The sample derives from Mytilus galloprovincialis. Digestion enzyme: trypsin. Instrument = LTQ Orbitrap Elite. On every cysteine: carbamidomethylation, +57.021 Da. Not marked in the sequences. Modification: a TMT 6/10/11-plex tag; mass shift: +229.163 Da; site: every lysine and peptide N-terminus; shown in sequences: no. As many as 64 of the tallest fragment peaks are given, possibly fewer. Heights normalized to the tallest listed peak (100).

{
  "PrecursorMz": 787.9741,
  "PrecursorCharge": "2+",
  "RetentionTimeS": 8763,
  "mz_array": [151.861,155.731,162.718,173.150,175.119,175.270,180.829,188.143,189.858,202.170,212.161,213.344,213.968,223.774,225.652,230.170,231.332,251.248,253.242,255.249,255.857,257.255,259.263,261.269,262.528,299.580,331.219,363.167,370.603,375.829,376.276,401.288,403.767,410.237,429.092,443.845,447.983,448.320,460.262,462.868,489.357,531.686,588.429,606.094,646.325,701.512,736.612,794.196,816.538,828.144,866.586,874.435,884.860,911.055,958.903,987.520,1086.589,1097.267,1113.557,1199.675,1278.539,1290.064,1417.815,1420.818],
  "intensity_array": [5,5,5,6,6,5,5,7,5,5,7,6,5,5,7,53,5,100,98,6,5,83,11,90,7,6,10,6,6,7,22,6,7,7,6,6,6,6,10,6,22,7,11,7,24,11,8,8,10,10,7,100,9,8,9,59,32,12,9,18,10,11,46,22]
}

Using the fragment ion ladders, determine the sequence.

Precursor at m/z 787.9741 and 2+, hence neutral mass 1573.934 Da.

y ions read from the C-terminal end; the starting point is water plus a proton (19.018):
y1 376.276: +357.258 = K(+229.16)
y2 489.357: +113.081 = L/I
y3 588.429: +99.072 = V
y4 701.512: +113.083 = L/I
y5 816.538: +115.026 = D
Remaining mass between the last y ion and MH+: 758.40 = an unread stretch

b series, N-terminal end first, starting from the mass of a proton (1.007):
b1 331.219: +330.212 = T with the terminal +229.16
b2 460.262: +129.043 = E
b 646.325: +186.063 = a gap (could be W, or A + D, or E + G, in either order)
b 874.435: +228.110 = a gap (could be D + L/I, or E + V, or M + P, in either order)
b 987.520: +113.085 = L/I
b 1086.589: +99.069 = V
b 1199.675: +113.086 = L/I
Step from the last b ion to MH+ less water: 357.26 = K(+229.16)

Joining the ladders at b 646.325 and y 816.538: 113.09 = L/I

So far the sequence reads TE{186.063}LDLVLK, with masses in place of the unread parts. L stands for leucine or isoleucine, which have the same mass.

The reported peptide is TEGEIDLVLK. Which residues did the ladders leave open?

GE weighs 186.064, for the gap of 186.063.
The whole peptide comes to 1573.933 Da, against 1573.934 measured.

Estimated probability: 0.99
Ions assigned: y1 376.276 | y2 489.357 | y3 588.429 | y4 701.512 | y5 816.538 | b1 331.219 | b2 460.262 | b4 646.325 | b6 874.435 | b7 987.520 | b8 1086.589 | b9 1199.675 | whole tag 230.170